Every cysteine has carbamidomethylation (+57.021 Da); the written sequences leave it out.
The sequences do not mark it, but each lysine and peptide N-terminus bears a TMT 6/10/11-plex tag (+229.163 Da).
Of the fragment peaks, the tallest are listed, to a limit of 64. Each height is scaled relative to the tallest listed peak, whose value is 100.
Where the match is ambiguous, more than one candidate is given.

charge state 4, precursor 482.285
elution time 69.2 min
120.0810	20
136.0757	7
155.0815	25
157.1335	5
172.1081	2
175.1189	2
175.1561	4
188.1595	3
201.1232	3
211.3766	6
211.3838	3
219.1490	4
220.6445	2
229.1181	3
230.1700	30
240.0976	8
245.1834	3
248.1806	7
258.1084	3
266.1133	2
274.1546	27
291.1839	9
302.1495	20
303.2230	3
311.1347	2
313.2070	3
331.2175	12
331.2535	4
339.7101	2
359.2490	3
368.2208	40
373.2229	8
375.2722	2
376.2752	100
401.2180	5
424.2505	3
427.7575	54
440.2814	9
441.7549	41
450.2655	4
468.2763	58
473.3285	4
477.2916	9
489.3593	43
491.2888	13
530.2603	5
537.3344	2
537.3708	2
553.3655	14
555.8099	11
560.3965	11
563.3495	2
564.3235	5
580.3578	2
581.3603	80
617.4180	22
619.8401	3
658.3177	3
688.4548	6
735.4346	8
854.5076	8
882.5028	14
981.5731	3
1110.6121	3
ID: THLPGFVEQAGALK (firm)
Modifications: only the fixed ones
Formula: C83[13C]8H146N20[15N]2O23
Monoisotopic mass: 1925.1140 Da
Matched intensity: 79%
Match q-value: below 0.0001
Protein: Peroxiredoxin-5, mitochondrial (Prdx5, P99029)
Species: Mus musculus
Observed mass: 1925.111 Da
Residues whose order the peaks leave open: none
Ions assigned:
120.0810	20 (immonium F)
136.0757	7 (unknown)
155.0815	25 (int(PG))
157.1335	5 (unknown)
172.1081	2 (unknown)
175.1189	2 (unknown)
175.1561	4 (unknown)
188.1595	3 (unknown)
201.1232	3 (int(VE-CO))
211.3766	6 (unknown)
211.3838	3 (unknown)
219.1490	4 (unknown)
220.6445	2 (unknown)
229.1181	3 (int(VE))
230.1700	30 (tag ion)
240.0976	8 (int(EQ-H2O))
245.1834	3 (y2++)
248.1806	7 (unknown)
258.1084	3 (int(EQ))
266.1133	2 (unknown)
274.1546	27 (unknown)
291.1839	9 (b3++)
302.1495	20 (int(PGF))
303.2230	3 (a1)
311.1347	2 (unknown)
313.2070	3 (unknown)
331.2175	12 (b1)
331.2535	4 (unknown)
339.7101	2 (b4++)
359.2490	3 (y1-NH3)
368.2208	40 (b5++)
373.2229	8 (unknown)
375.2722	2 (unknown)
376.2752	100 (y1)
401.2180	5 (int(PGFV))
424.2505	3 (unknown)
427.7575	54 (unknown)
440.2814	9 (a2)
441.7549	41 (b6++)
450.2655	4 (b2-H2O)
468.2763	58 (b2)
473.3285	4 (unknown)
477.2916	9 (unknown)
489.3593	43 (y2)
491.2888	13 (b7++)
530.2603	5 (int(PGFVE))
537.3344	2 (unknown)
537.3708	2 (unknown)
553.3655	14 (a3)
555.8099	11 (b8++)
560.3965	11 (y3)
563.3495	2 (b3-H2O)
564.3235	5 (unknown)
580.3578	2 (unknown)
581.3603	80 (b3)
617.4180	22 (y4)
619.8401	3 (b9++)
658.3177	3 (int(PGFVEQ))
688.4548	6 (y5)
735.4346	8 (b5)
854.5076	8 (a6)
882.5028	14 (b6)
981.5731	3 (b7)
1110.6121	3 (b8)

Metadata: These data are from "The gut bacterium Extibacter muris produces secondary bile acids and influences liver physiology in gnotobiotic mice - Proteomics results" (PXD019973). Organism of origin: Mus musculus. Conditions of this sample: material: liver. The protease here was trypsin. Instrument used: Q Exactive HF.